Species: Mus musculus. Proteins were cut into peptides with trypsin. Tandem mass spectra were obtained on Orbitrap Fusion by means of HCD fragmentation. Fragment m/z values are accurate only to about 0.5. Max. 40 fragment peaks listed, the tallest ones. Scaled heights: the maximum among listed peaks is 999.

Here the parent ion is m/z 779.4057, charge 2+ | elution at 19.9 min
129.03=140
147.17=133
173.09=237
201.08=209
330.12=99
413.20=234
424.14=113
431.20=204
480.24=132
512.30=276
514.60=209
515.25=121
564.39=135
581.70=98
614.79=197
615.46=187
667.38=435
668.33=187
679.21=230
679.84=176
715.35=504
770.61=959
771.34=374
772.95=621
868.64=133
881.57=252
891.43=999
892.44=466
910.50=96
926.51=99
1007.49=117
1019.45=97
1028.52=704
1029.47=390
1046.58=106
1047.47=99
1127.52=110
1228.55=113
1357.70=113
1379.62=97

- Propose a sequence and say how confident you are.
  TVETVHPVRDNYK, 99%

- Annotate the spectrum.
  y1	147.17
y3	424.14
y7	891.43
y8	1028.52
y8²⁺	515.25
y9	1127.52
y9²⁺	564.39
y10	1228.55
y10²⁺	614.79
y11	1357.70
y11²⁺	679.21
b2	201.08
b3	330.12
b4	431.20
b6	667.38
b9	1019.45
y1-H2O	129.03
b4-H2O	413.20
b5-H2O	512.30
a2	173.09
precursor-H2O²⁺	770.61
precursor-NH3²⁺	771.34
b6 13C	668.33
y7 13C	892.44
y8 13C	1029.47

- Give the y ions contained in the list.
  y1, y3, y7, y8, y9, y10 and y11.

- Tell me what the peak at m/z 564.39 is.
  m/z 564.39 is labelled y9²⁺, which refers to the last 9 residues (VHPVRDNYK), charge 2+.